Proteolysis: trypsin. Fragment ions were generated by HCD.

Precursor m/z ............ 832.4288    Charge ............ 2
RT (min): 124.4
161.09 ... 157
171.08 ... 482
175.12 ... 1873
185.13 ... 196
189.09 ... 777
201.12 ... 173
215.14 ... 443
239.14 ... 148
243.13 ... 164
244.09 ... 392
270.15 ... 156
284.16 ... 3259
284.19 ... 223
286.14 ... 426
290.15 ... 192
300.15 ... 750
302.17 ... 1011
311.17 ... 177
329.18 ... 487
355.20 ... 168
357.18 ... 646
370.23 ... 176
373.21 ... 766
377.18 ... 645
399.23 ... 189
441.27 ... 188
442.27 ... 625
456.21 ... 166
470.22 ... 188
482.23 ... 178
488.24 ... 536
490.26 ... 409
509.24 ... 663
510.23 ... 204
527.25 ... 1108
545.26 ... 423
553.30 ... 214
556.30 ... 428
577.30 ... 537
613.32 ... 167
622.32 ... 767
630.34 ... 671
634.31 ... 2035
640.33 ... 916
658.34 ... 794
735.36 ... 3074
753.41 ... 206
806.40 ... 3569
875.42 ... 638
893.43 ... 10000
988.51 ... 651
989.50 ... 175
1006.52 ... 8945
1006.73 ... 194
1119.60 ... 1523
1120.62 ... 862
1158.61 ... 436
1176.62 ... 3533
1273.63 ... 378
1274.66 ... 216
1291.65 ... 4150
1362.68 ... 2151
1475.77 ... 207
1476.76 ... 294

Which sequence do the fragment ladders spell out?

From precursor m/z 832.4288 and charge 2+, the neutral mass comes to 1662.843 Da.

y series, C-terminal end first, starting from the mass of water plus a proton (19.018):
y1 175.12: +156.10 = R
y2 290.15: +115.03 = D
y3 377.18: +87.03 = S
y4 490.26: +113.08 = L/I
y5 577.30: +87.04 = S
y6 634.31: +57.01 = G
y7 735.36: +101.05 = T
y8 806.40: +71.04 = A
y9 893.43: +87.03 = S
y10 1006.52: +113.09 = L/I
y11 1119.60: +113.08 = L/I
y12 1176.62: +57.02 = G
y13 1291.65: +115.03 = D
y14 1362.68: +71.03 = A
y15 1475.77: +113.09 = L/I
How far from the last y ion to MH+? 188.08 = perhaps G + M, or S + T (order unknown)

b series | from N-terminus | start H+ (1.007):
b2 189.09: +188.08 = perhaps S + T (order unknown)
b3 302.17: +113.08 = L/I
b4 373.21: +71.04 = A
b5 488.24: +115.03 = D
b6 545.26: +57.02 = G
b7 658.34: +113.08 = L/I

Sequence with mass gaps: [188.08 Da]LADGLLSATGSLSDR. Any L could be I.

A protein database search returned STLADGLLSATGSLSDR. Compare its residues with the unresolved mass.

188.08 Da is ST, whose residues add up to 188.080.
The whole peptide comes to 1662.842 Da, against 1662.843 measured.

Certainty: secure, 99%
Ion assignments: 175.12 = y1; 290.15 = y2; 377.18 = y3; 490.26 = y4; 577.30 = y5; 634.31 = y6; 735.36 = y7; 806.40 = y8; 893.43 = y9; 1006.52 = y10; 1119.60 = y11; 1176.62 = y12; 1291.65 = y13; 1362.68 = y14; 1475.77 = y15; 189.09 = b2; 302.17 = b3; 373.21 = b4; 488.24 = b5; 545.26 = b6; 658.34 = b7; 875.42 = y9-H2O; 988.51 = y10-H2O; 989.50 = y10-NH3; 1158.61 = y12-H2O; 1273.63 = y13-H2O; 171.08 = b2-H2O; 284.16 = b3-H2O; 355.20 = b4-H2O; 527.25 = b6-H2O; 640.33 = b7-H2O; 753.41 = b8-H2O; 161.09 = a2; 630.34 = a7; 185.13 = int(LA); 201.12 = int(LS); 215.14 = int(TL); 244.09 = int(ADG); 286.14 = int(DGL); 300.15 = int(LAD); 357.18 = int(LADG)